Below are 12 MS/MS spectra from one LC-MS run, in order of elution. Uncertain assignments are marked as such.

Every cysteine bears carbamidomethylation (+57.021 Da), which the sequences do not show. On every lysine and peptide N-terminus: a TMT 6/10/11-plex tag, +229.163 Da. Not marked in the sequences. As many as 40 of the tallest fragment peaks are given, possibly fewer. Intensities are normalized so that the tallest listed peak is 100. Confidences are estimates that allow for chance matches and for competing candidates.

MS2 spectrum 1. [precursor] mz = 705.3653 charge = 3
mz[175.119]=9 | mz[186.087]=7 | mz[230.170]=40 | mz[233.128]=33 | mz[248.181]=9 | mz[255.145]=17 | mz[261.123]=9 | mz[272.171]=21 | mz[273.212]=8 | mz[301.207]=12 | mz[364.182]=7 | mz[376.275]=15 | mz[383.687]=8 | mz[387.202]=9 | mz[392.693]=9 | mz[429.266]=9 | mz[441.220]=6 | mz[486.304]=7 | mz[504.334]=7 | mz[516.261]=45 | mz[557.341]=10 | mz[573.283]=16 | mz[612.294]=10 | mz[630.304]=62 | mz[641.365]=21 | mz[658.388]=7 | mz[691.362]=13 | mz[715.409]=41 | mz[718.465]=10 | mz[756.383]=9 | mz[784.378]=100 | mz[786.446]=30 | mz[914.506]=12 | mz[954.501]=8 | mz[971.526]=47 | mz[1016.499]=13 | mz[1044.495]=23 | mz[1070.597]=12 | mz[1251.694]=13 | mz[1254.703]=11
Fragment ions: y1+ = 175.119; int(GQ) = 186.087; cleaved tag = 230.170; int(PY-CO) = 233.128; y2-NH3+ = 255.145; int(PY) = 261.123; y2+ = 272.171; y4+ = 486.304; b3+ = 516.261; y5+ = 557.341; b4+ = 573.283; b5-H2O+ = 612.294; b5+ = 630.304; y6-NH3+ = 641.365; y6+ = 658.388; y7+ = 715.409; a7+ = 756.383; b7+ = 784.378; y8+ = 786.446; y9+ = 914.506; y10-NH3+ = 954.501; y10+ = 971.526; a9+ = 1016.499; b9+ = 1044.495; y11+ = 1070.597
Putative peptide: NGN[Deamidated]GGPGPYVGQAGTATLPR
How sure: 55%
Other candidates: N[Deamidated]GNGGPGPYVGQAGTATLPR (45%)
Positional isomers that this scan does not fully resolve.
Species: Homo sapiens

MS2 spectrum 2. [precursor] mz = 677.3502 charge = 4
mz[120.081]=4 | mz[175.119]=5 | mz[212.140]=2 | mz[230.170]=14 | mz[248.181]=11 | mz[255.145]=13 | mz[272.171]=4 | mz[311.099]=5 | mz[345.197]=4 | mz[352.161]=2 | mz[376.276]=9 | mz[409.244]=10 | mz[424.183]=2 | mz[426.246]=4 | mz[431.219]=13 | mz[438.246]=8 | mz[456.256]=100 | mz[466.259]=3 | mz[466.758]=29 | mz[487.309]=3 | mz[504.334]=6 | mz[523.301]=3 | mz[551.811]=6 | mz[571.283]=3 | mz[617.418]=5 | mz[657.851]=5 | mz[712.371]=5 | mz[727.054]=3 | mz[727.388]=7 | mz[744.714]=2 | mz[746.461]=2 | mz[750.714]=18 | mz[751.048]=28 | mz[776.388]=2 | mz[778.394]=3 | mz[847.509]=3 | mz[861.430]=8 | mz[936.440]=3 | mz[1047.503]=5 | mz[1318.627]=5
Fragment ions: immonium F = 120.081; y1+ = 175.119; cleaved tag = 230.170; y2-NH3+ = 255.145; y2+ = 272.171; b1+ = 345.197; b3++ = 409.244; y4-H2O+ = 438.246; y4+ = 456.256; b4++ = 466.758; b5++ = 523.301; b6++ = 551.811; y5+ = 571.283; b8++ = 657.851; b15+++ = 712.371; b9-NH3++ = 727.388; b16+++ = 750.714; b16+++ 13C = 751.048; y17-NH3++ = 936.440
Putative peptide: DKDDLGPDRFSTLTDDPSPR isolated at M+1
How sure: 99%
Mods: only the fixed ones; Molecular formula: C110[13C]8H187N29[15N]2O41; Species: Homo sapiens

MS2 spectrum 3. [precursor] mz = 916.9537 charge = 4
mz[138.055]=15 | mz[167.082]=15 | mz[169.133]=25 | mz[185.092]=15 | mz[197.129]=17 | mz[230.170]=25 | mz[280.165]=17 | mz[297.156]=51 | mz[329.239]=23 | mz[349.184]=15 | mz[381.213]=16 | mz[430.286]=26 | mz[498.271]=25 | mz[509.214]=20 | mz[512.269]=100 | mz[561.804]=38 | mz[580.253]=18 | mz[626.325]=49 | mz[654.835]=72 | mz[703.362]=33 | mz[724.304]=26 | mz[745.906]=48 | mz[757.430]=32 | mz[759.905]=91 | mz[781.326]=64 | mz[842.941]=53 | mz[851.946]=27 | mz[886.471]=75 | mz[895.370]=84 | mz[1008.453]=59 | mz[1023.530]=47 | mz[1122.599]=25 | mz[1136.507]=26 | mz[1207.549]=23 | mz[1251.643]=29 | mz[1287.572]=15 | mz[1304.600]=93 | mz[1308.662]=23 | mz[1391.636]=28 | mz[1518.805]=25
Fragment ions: int(PS-H2O) = 167.082; int(PV-CO) = 169.133; int(PS) = 185.092; int(PV) = 197.129; cleaved tag = 230.170; int(PAQ) = 297.156; b1+ = 329.239; y3+ = 349.184; int(PSPV) = 381.213; b2+ = 430.286; y4+ = 509.214; b7++ = 512.269; b8++ = 561.804; y5+ = 580.253; b9++ = 626.325; b10++ = 654.835; b11++ = 703.362; y7+ = 724.304; b5+ = 757.430; b12++ = 759.905; y8+ = 781.326; b14-H2O++ = 842.941; b14++ = 851.946; b6+ = 886.471; y9+ = 895.370; y10+ = 1008.453; b7+ = 1023.530; b8+ = 1122.599; y11+ = 1136.507; y12+ = 1207.549; b9+ = 1251.643; y13-NH3+ = 1287.572; y13+ = 1304.600; b10+ = 1308.662; y14+ = 1391.636; b12+ = 1518.805
Putative peptide: VTPTEEHVEGPLPSPVTNGTSPAQLNGGSACSSR isolated at M+2
How sure: 75%
Other candidates: VTPTEEHVEGPLPSPVTN[Deamidated]GTSPAQLNGGSACSSR isolated at M+1 (25%)
Deamidation and a 13C precursor both add about 1 Da.
Species: Homo sapiens

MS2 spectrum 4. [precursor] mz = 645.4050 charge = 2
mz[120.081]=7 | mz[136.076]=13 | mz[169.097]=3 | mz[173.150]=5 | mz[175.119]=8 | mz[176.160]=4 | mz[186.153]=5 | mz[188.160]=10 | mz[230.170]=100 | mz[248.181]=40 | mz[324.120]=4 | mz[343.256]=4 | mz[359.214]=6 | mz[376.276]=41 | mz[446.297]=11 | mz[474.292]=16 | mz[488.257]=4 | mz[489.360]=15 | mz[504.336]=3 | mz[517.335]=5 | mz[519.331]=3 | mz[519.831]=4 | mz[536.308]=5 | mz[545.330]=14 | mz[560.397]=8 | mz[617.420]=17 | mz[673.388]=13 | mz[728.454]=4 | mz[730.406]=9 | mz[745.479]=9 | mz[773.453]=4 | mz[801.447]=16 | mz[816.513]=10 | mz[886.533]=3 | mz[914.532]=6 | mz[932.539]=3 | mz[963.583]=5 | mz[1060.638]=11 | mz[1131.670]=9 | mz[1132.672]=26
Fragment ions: immonium F = 120.081; cleaved tag = 230.170; y1+ = 376.276; a2+ = 446.297; b2+ = 474.292; y2+ = 489.360; a3+ = 517.335; b3+ = 545.330; y3+ = 560.397; y4+ = 617.420; b4+ = 673.388; y5-NH3+ = 728.454; b5+ = 730.406; y5+ = 745.479; a6+ = 773.453; b6+ = 801.447; y6+ = 816.513; a7+ = 886.533; b7+ = 914.532; y7+ = 963.583
Putative peptide: PFAQGALK
How sure: 99%
Mods: only the fixed ones; Molecular formula: C55[13C]8H102N12[15N]2O14; Species: Homo sapiens

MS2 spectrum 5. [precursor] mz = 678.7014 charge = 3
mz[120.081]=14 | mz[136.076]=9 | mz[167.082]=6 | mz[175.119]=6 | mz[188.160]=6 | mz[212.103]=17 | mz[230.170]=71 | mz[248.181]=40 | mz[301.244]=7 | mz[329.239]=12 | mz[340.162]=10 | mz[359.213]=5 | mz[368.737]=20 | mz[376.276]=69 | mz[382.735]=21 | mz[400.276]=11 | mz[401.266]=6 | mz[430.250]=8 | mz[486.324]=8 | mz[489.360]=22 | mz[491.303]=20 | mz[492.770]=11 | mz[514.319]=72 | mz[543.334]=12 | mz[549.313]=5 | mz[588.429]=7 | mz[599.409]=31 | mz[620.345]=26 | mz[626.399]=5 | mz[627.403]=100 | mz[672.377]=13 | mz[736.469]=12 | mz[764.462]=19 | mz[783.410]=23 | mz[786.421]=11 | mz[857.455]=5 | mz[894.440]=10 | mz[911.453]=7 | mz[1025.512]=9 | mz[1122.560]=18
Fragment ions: immonium F = 120.081; immonium Y = 136.076; int(PN) = 212.103; cleaved tag = 230.170; a1+ = 301.244; b1+ = 329.239; int(PNQ) = 340.162; y1+ = 376.276; b5++ = 382.735; b2+ = 400.276; a3+ = 486.324; y2+ = 491.303; b3+ = 514.319; a4+ = 599.409; y3+ = 620.345; b4+ = 627.403; a5+ = 736.469; b5+ = 764.462; y4+ = 783.410; y5-NH3+ = 894.440; y6+ = 1025.512; y7+ = 1122.560
Putative peptide: VANLHFPNQYEDK isolated at M+1
How sure: 99%
Mods: only the fixed ones; Molecular formula: C87[13C]8H143N21[15N]2O26; Species: Homo sapiens

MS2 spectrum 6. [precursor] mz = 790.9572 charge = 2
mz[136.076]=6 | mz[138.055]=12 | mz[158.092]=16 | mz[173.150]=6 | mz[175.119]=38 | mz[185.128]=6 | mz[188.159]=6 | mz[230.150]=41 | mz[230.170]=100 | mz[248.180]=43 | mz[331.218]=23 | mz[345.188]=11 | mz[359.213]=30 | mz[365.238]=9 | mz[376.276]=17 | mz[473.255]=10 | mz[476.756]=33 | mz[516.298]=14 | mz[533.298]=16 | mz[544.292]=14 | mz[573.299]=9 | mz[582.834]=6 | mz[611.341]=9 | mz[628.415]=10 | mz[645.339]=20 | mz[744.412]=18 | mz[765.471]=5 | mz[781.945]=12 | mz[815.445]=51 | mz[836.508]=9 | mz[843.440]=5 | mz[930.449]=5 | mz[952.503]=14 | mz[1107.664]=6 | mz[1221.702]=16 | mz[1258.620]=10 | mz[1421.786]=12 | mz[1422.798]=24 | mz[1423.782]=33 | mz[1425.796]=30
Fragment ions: y1-NH3+ = 158.092; y1+ = 175.119; int(AL) = 185.128; cleaved tag = 230.170; a1+ = 331.218; b1+ = 359.213; b2+ = 473.255; b7++ = 476.756; a3+ = 516.298; b8++ = 533.298; b3+ = 544.292; b9++ = 582.834; b10++ = 611.341; y6+ = 628.415; b4+ = 645.339; b5+ = 744.412; y7+ = 765.471; precursor-NH3++ = 781.945; b6+ = 815.445; y8+ = 836.508; b7+ = 952.503; y11+ = 1107.664
Putative peptide: ENATVAHLVGALR isolated at M+1
How sure: 99%
Mods: only the fixed ones; Molecular formula: C66[13C]4H119N20[15N]O20; Species: Homo sapiens

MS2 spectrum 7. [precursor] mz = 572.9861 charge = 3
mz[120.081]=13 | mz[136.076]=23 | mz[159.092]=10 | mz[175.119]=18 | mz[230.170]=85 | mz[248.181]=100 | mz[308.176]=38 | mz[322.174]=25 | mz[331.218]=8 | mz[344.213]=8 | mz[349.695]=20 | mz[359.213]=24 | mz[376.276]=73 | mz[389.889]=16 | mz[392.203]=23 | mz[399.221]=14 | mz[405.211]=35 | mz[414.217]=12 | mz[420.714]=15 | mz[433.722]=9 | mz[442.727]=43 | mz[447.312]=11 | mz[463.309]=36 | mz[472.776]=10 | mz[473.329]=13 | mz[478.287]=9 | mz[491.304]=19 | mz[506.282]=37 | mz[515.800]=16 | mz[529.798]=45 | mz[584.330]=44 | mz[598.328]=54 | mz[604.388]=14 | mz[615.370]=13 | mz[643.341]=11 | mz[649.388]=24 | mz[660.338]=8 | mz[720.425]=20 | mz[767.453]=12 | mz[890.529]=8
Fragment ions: immonium F = 120.081; immonium W = 159.092; cleaved tag = 230.170; b3++ = 322.174; a1+ = 331.218; b1+ = 359.213; y1+ = 376.276; b5-H2O++ = 405.211; b5++ = 414.217; b6-H2O++ = 433.722; b6++ = 442.727; y2+ = 463.309; a2+ = 478.287; b2+ = 506.282; b3+ = 643.341; y3+ = 649.388; y4+ = 720.425; y6+ = 890.529
Putative peptide: EFHTT[Dehydrated]GLAWSK
How sure: 45%
Other candidates: EFHT[Dehydrated]TGLAWSK (45%)
Positional isomers that this scan does not fully resolve.
Species: Homo sapiens

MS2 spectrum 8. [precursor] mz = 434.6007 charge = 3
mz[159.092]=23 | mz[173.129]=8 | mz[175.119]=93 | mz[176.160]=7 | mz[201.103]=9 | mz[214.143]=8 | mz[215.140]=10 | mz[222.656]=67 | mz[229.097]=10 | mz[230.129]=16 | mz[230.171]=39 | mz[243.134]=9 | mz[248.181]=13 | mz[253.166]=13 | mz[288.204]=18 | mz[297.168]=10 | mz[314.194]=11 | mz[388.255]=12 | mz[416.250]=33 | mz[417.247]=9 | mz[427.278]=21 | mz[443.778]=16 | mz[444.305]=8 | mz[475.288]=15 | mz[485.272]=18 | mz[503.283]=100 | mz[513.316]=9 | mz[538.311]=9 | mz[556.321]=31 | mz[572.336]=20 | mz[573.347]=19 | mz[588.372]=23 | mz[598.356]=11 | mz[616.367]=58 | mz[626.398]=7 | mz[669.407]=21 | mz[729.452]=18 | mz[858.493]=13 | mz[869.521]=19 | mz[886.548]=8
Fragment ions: immonium W = 159.092; y1+ = 175.119; y3-NH3++ = 214.143; int(LE-CO) = 215.140; y3++ = 222.656; cleaved tag = 230.171; int(LE) = 243.134; y2-NH3+ = 314.194; a1+ = 388.255; b1+ = 416.250; y3-NH3+ = 427.278; y7++ = 443.778; y3+ = 444.305; a2+ = 475.288; b2-H2O+ = 485.272; b2+ = 503.283; y4-NH3+ = 556.321; y4+ = 573.347; a3+ = 588.372; b3-H2O+ = 598.356; b3+ = 616.367; y5-NH3+ = 669.407; b4+ = 729.452; b5+ = 858.493; y7-NH3+ = 869.521; y7+ = 886.548
Putative peptide: WSLLELRR
How sure: 99%
Mods: only the fixed ones; Molecular formula: C57[13C]4H101N16[15N]O14; Species: Homo sapiens

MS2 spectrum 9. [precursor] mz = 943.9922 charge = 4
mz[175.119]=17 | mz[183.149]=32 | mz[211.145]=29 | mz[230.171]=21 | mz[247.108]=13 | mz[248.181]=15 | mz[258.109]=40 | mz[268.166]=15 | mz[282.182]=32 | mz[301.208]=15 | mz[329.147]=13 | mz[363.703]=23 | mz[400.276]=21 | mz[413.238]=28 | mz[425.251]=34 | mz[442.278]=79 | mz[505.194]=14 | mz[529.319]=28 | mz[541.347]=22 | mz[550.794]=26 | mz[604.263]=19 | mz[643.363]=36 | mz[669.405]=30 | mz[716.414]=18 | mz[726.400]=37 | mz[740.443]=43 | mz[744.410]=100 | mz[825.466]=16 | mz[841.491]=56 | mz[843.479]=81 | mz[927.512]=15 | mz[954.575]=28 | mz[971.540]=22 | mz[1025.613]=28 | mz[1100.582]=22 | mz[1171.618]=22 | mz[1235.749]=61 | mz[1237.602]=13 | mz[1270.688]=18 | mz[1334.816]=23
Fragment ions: y1+ = 175.119; int(PL-CO) = 183.149; int(PL) = 211.145; cleaved tag = 230.171; int(QE) = 258.109; int(PGL) = 268.166; int(PLA) = 282.182; b1+ = 301.208; int(QEA) = 329.147; b2+ = 400.276; y4-NH3+ = 425.251; y4+ = 442.278; int(M[Oxidation]EEV) = 505.194; b3+ = 529.319; y5+ = 541.347; b4+ = 643.363; y6+ = 669.405; a5+ = 716.414; b5-H2O+ = 726.400; y7+ = 740.443; b5+ = 744.410; b6-H2O+ = 825.466; y8+ = 841.491; b6+ = 843.479; y9+ = 954.575; b7+ = 971.540; y10+ = 1025.613; b8+ = 1100.582; b9+ = 1171.618; y12+ = 1235.749; b10+ = 1270.688; y13+ = 1334.816
Putative peptide: AVENTVQEAVGQDEAVYM[Oxidation]EEVPLALTAQVPGLR isolated at M+1
How sure: 98%
Mods: oxidation on M18; Molecular formula: C161[13C]4H268N41[15N]O56S; Species: Homo sapiens

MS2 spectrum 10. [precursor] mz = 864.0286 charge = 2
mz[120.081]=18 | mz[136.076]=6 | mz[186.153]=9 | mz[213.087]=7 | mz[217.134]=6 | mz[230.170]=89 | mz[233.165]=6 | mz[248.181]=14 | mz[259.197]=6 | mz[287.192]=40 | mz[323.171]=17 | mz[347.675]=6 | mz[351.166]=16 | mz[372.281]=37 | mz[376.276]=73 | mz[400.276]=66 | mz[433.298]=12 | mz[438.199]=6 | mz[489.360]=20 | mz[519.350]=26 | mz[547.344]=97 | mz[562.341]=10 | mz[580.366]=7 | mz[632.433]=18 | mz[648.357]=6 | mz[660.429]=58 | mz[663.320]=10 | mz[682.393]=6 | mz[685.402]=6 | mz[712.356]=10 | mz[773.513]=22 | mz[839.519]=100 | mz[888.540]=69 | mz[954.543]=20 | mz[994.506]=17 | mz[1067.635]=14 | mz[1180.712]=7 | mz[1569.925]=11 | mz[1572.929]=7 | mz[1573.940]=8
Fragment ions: immonium F = 120.081; int(DP) = 213.087; cleaved tag = 230.170; a1+ = 259.197; b1+ = 287.192; int(PN[Ammonia-loss]GV) = 351.166; a2+ = 372.281; y1+ = 376.276; b2+ = 400.276; y2+ = 489.360; a3+ = 519.350; b3+ = 547.344; a4+ = 632.433; b4+ = 660.429; b5+ = 773.513; y6+ = 839.519; b6+ = 888.540; y7+ = 954.543; y8+ = 1067.635; y9+ = 1180.712
Putative peptide: GLFIIDPN[Ammonia-loss]GVIK
How sure: 70%
Other candidates: none of these (30%)

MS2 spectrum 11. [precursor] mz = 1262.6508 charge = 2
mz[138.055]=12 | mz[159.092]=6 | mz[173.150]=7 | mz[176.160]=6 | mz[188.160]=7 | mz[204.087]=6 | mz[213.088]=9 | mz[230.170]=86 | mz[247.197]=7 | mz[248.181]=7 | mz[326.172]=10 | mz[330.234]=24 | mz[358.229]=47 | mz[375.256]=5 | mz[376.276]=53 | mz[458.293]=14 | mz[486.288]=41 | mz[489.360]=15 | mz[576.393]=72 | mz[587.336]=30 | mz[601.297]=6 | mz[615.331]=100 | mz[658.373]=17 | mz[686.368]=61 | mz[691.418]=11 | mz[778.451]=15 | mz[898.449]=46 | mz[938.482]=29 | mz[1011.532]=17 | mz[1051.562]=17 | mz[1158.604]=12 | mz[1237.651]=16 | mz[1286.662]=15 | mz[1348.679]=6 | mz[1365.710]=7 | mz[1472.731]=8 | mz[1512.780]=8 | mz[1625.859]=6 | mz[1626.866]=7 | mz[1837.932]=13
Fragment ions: immonium W = 159.092; int(PD) = 213.088; cleaved tag = 230.170; int(PDL) = 326.172; a1+ = 330.234; b1+ = 358.229; y1+ = 376.276; a2+ = 458.293; b2+ = 486.288; y2+ = 489.360; y3+ = 576.393; a3+ = 587.336; int(PDLFQ) = 601.297; b3+ = 615.331; a4+ = 658.373; b4+ = 686.368; y4+ = 691.418; y5+ = 778.451; b6+ = 898.449; y6+ = 938.482; b7+ = 1011.532; y7+ = 1051.562; b8+ = 1158.604; y8+ = 1237.651; b9+ = 1286.662; y9-NH3+ = 1348.679; y9+ = 1365.710; b10+ = 1472.731; y10+ = 1512.780; y11+ = 1625.859; y11+ 13C = 1626.866; y13+ = 1837.932
Putative peptide: QQEAPDLFQWLCSDSLK isolated at M+1
How sure: 99%
Mods: only the fixed ones; Molecular formula: C107[13C]8H177N25[15N]2O34S; Species: Homo sapiens

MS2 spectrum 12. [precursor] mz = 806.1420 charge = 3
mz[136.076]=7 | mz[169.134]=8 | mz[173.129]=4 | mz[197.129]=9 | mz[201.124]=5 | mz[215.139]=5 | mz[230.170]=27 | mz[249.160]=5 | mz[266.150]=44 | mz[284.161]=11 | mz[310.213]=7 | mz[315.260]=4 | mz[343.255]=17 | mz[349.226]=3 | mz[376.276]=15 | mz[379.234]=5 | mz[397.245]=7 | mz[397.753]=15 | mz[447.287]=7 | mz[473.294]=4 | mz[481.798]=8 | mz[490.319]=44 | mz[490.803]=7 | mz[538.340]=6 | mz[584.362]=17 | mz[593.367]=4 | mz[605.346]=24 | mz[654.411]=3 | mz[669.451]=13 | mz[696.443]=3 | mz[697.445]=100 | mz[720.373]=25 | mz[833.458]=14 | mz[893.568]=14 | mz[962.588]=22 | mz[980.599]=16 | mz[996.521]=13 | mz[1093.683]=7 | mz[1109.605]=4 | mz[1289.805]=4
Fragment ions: immonium Y = 136.076; int(PV-CO) = 169.134; int(SL-CO) = 173.129; int(PV) = 197.129; int(SL) = 201.124; int(LT) = 215.139; cleaved tag = 230.170; int(PVS-H2O) = 266.150; int(PVS) = 284.161; int(LPV) = 310.213; a1+ = 315.260; b1+ = 343.255; y1+ = 376.276; int(LPVS) = 397.245; y2-NH3+ = 473.294; y2+ = 490.319; b4+ = 584.362; y3+ = 605.346; a5+ = 669.451; b5+ = 697.445; y4+ = 720.373; y5+ = 833.458; b7+ = 893.568; b8-H2O+ = 962.588; b8+ = 980.599; y6+ = 996.521; b9+ = 1093.683; y7+ = 1109.605; b11-H2O+ = 1289.805
Putative peptide: LPSGLPVSLLTLYLDN[Deamidated]NK
How sure: 99%
Mods: deamidation on N16; Molecular formula: C106[13C]8H188N22[15N]2O32; Species: Homo sapiens

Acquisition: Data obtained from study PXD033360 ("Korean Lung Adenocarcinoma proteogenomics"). Sample species: Homo sapiens. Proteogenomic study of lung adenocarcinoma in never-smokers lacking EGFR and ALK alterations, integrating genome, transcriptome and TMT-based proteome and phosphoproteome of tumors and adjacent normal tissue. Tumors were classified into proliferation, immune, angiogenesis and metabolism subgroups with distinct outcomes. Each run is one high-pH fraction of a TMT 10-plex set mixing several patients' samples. The peptides result from digestion with trypsin. Fragment spectra were generated by HCD and measured on Q Exactive.